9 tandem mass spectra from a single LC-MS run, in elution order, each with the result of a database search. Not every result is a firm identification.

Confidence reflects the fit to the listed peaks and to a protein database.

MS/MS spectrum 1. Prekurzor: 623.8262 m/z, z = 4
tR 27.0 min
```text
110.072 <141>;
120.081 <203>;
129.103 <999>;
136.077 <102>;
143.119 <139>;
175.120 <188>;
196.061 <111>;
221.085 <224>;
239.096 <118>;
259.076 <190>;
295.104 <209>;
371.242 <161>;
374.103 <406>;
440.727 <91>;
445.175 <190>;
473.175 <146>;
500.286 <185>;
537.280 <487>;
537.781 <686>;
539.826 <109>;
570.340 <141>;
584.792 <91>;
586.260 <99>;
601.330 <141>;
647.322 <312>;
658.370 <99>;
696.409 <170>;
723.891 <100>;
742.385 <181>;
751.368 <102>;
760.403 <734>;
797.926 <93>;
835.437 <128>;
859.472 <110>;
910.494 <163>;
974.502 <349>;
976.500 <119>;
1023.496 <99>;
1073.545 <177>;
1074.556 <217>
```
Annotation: y1 +R = 175.12; y5 = 570.34; y7 +GD = 742.39; y9 +PH = 976.50; y10 +P = 1073.55; y10^2 = 537.28; y11^2 +K = 601.33; H immonium = 110.07; F immonium = 120.08; y10+i = 1074.56
Best hit: LKDKDGNEFMLKPPHGDGLPQR (highly likely, 90%)
Monoisotopic mass: 2491.2642 Da
Backbone bonds with an ion: 6 of 21
Order not shown by the fragments: L1-L11, P14-H15, G16-D17, G18-Q21

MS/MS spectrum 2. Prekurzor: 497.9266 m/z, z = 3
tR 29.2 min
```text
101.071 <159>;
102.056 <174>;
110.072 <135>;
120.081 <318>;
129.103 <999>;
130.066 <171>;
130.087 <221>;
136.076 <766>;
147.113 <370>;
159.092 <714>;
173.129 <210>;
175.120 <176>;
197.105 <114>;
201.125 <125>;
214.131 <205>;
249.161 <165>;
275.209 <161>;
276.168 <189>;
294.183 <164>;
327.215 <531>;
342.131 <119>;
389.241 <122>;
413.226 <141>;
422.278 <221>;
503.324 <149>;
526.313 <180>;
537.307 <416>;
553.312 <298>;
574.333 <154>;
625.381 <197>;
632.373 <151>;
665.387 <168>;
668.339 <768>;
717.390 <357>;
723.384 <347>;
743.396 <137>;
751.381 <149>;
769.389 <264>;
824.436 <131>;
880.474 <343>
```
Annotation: y1 +K = 147.11; y2 +K = 275.21; y3 +F = 422.28; y4 +D = 537.31; y5 +W = 723.38; y6 +T = 824.44; b2 +GR = 214.13; b3 +I = 327.22; b5 +PE = 553.31; b6 +D = 668.34; b7 +T = 769.39; y1-H2O = 129.10; y1-NH3 = 130.09; b2-NH3 = 197.11; b7-H2O = 751.38; internal PED = 342.13; E immonium = 102.06; F immonium = 120.08; W immonium = 159.09
Best hit: GRIPEDTWDFKK (almost certain, 99%)
Monoisotopic mass: 1490.7518 Da
Backbone bonds with an ion: 9 of 11
Order not shown by the fragments: G1-R2, P4-E5

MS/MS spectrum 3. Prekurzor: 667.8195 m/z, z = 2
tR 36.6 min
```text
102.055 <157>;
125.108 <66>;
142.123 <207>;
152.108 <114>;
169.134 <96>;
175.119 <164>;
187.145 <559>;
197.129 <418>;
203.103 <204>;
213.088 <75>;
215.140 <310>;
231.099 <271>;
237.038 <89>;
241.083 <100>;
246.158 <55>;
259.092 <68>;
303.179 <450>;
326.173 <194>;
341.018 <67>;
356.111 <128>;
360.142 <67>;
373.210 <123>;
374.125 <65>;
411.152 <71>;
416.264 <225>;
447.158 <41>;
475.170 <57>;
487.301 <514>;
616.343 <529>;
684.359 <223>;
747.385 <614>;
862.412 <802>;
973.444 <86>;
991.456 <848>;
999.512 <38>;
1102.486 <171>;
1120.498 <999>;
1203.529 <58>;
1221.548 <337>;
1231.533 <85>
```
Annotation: y1 +R = 175.12; y2 +A = 246.16; y3 +G = 303.18; y4 +I = 416.26; y5 +A = 487.30; y6 +E = 616.34; y7 +M = 747.39; y8 +D = 862.41; y9 +E = 991.46; y10 +E = 1120.50; y11 +T = 1221.55; b2 +LT = 215.14; y9-H2O = 973.44; y10-H2O = 1102.49; y11-H2O = 1203.53; b2-H2O = 197.13; b3-H2O = 326.17; a2 = 187.15; internal TE-CO = 203.10; internal TE-H2O = 213.09; internal TE = 231.10; internal EE-H2O = 241.08; internal EE = 259.09; internal TEE = 360.14; internal DMEA = 447.16; internal TEED = 475.17; E immonium = 102.06
Best hit: LTEEDMEAIGAR (almost certain, 99%)
Monoisotopic mass: 1333.6184 Da
Backbone bonds with an ion: 11 of 11
Order not shown by the fragments: none

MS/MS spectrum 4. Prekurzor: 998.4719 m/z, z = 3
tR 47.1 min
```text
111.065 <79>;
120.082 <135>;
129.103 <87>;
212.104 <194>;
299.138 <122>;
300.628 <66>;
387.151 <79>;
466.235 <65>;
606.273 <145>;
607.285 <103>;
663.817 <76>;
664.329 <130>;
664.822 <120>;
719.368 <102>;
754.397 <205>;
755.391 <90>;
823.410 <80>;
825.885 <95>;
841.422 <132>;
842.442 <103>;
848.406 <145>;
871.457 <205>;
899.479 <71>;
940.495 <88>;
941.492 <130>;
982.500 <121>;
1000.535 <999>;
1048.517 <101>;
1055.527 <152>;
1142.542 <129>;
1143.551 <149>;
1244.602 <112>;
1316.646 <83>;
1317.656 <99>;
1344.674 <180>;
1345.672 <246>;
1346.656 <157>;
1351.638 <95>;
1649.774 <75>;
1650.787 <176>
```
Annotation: y5 = 606.27; y6 +L = 719.37; y7 +E = 848.41; y9 +TV = 1048.52; y12 +SSE = 1351.64; y15 +PNS = 1649.77; b6 = 754.40; b7 +S = 841.42; b8 +V = 940.50; b9 +D = 1055.53; b10 +S = 1142.54; b12 +TT = 1344.67; y1-H2O = 129.10; b7-H2O = 823.41; b12-H2O^2 = 663.82; b12-NH3^2 = 664.33; internal PNS = 299.14; F immonium = 120.08; b10+i = 1143.55; b12+i = 1345.67
Best hit: RYSSLFSVDSTTPNSSSETVELSEENK (highly likely, 90%)
Monoisotopic mass: 2992.3785 Da
Backbone bonds with an ion: 11 of 26
Order not shown by the fragments: R1-F6, P13-S15, S16-E18, T19-V20, S23-K27

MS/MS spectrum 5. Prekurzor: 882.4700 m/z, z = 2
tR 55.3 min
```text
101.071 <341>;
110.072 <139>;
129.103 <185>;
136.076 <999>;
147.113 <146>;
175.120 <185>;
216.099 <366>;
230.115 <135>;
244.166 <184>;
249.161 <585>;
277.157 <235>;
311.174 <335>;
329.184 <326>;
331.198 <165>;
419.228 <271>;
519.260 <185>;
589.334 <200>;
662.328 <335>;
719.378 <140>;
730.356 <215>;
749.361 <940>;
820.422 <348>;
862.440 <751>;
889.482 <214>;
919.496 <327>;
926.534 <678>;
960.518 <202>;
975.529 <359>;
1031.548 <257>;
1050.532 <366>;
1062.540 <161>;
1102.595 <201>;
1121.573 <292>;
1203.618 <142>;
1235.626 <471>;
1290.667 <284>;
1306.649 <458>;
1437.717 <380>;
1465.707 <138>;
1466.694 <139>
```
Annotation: y1 +K = 147.11; y8 = 926.53; y1-H2O = 129.10; Y immonium = 136.08
Best hit: YGVEEFLPPIENTKK (about even, 60%)
Probably co-isolated: VTQMANAMVTSLGMSPK, charge 2, m/z 883.44; its peaks: y2 = 244.17; b3 = 329.18; y3 = 331.20; y5 = 519.26; y7 = 719.38; y8 = 820.42; y9 = 919.50; y10 = 1050.53; y11 = 1121.57; y13 = 1306.65

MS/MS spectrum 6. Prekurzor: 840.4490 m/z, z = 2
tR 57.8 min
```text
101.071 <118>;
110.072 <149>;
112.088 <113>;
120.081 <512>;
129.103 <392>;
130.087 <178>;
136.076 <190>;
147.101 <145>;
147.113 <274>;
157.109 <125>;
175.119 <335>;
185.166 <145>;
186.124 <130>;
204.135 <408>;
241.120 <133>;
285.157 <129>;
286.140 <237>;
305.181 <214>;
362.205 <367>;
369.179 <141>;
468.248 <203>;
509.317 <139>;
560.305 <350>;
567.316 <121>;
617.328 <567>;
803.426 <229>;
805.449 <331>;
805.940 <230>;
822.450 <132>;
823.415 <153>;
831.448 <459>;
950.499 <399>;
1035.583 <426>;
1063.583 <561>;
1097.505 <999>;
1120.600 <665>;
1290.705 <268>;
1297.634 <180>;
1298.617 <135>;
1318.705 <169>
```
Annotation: y1 +K = 147.11; y2 +G = 204.14; y3 +T = 305.18; y4 +G = 362.21; y6 +PT = 560.31; y7 +G = 617.33; b7 = 803.43; b8 +F = 950.50; b9 +L = 1063.58; b10 +G = 1120.60; b12 +PT = 1318.71; y1-H2O = 129.10; y1-NH3 = 130.09; y2-H2O = 186.12; a9 = 1035.58; a12 = 1290.71; p-H2O^2 = 831.45; R-NH3 immonium = 112.09; F immonium = 120.08
Best hit: RPIASFMFLGPTGTGK (highly likely, 90%)
Monoisotopic mass: 1678.8865 Da
Backbone bonds with an ion: 8 of 15
Order not shown by the fragments: R1-M7, P11-T12

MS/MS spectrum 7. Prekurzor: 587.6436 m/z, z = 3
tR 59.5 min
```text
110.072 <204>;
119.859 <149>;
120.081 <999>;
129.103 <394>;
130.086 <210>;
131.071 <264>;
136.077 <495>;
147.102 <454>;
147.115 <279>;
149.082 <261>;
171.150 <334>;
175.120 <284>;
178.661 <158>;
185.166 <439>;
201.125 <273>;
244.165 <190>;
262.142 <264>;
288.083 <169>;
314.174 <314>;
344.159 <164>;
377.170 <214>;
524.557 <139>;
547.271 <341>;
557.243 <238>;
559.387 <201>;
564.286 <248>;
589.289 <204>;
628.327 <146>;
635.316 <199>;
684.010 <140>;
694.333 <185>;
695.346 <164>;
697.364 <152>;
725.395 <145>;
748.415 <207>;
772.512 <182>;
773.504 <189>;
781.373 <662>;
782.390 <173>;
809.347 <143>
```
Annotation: y1 +K = 147.12; y2 +D = 262.14; y3 +D = 377.17; y5 +GI = 547.27; y6 +F = 694.33; y7 +S = 781.37; b7 = 725.40; y1-H2O = 129.10; y1-NH3 = 130.09; a2 = 185.17; F immonium = 120.08
Best hit: VINEPTAAALSFGIDDK (highly likely, 90%)
Monoisotopic mass: 1759.8992 Da
Backbone bonds with an ion: 7 of 16
Order not shown by the fragments: V1-A7, A8-L10, G13-I14

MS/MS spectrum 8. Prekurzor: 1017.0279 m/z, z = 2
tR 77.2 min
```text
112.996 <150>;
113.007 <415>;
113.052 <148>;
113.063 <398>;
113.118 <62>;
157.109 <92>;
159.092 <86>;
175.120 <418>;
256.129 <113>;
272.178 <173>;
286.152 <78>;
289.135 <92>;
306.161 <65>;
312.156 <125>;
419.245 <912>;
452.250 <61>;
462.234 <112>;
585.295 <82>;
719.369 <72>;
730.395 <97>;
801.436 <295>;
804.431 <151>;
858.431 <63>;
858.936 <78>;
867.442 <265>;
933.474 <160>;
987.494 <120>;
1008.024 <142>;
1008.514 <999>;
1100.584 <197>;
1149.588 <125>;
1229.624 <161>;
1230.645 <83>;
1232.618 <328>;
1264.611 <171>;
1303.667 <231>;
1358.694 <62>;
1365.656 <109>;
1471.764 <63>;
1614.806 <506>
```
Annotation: y1 +R = 175.12; y2 +M = 306.16; y3 +L = 419.25; y6 +PVD = 730.40; y7 +A = 801.44; y9 +GE = 987.49; y10 +L = 1100.58; y11 +E = 1229.62; y13 +LE = 1471.76; b2 +RE = 286.15; b6 = 804.43; b7 +E = 933.47; b10 +LGE = 1232.62; b11 +A = 1303.67; b14 +PVD = 1614.81; y1-H2O = 157.11; y2-NH3 = 289.14; p-H2O^2 = 1008.02; p-NH3^2 = 1008.51; internal PVD = 312.16
Best hit: REYLLEELGEAPVDLMR (almost certain, 99%)
Monoisotopic mass: 2032.0299 Da
Backbone bonds with an ion: 10 of 16
Order not shown by the fragments: R1-E2, Y3-L4, L5-E6, G9-E10, P12-D14

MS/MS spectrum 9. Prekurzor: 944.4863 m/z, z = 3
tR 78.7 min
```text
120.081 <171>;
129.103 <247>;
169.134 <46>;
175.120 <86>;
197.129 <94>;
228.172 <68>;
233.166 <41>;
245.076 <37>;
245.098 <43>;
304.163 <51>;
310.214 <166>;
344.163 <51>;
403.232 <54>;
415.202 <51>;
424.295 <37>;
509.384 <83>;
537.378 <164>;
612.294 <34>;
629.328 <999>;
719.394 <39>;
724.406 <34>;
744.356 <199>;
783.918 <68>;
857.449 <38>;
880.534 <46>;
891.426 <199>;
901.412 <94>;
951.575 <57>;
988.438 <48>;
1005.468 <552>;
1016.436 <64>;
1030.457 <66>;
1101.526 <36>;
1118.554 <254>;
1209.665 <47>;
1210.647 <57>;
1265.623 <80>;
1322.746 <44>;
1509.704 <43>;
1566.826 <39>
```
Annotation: y1 +R = 175.12; y2 +E = 304.16; y3 +V = 403.23; y5 +PE = 629.33; y6 +D = 744.36; y7 +F = 891.43; y8 +N = 1005.47; y9 +I = 1118.55; y10 +F = 1265.62; y12 +DE = 1509.70; b2 +KV = 228.17; b4 +PV = 424.30; b5 +L = 537.38; b8 +PM(ox)V = 880.53; b9 +A = 951.58; b13 = 1209.67; b14 +L = 1322.75; b15^2 +D = 719.39; b16 +E = 1566.83; b16^2 = 783.92; b17^2 +F = 857.45; y8-NH3 = 988.44; y9-NH3 = 1101.53; a5 = 509.38; internal VP-CO = 169.13; internal VP = 197.13; internal DE = 245.08; internal PM(ox) = 245.10; internal PVL = 310.21; internal PM(ox)V = 344.16; internal PM(ox)VA = 415.20; F immonium = 120.08
Best hit: KVPVLPM(ox)VAGGSGLDEFINFDPEVER (almost certain, 99%)
Monoisotopic mass: 2830.4211 Da
Backbone bonds with an ion: 17 of 25
Order not shown by the fragments: K1-V2, P3-V4, P6-V8, G10-G13, P22-E23

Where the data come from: The sample was taken from Saccharomyces cerevisiae. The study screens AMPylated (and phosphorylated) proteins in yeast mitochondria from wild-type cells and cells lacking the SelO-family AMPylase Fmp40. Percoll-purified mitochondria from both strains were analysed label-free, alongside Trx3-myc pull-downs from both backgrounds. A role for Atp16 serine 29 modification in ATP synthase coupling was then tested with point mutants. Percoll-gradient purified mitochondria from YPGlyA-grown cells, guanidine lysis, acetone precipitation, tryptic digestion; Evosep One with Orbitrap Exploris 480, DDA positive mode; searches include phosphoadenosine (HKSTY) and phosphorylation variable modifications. Sample details: material: mitochondria; genotype: wild type; method: Orbitrap Exploris 480, DDA positive mode. Enzyme used for proteolysis: trypsin. Fragment ions were generated by HCD.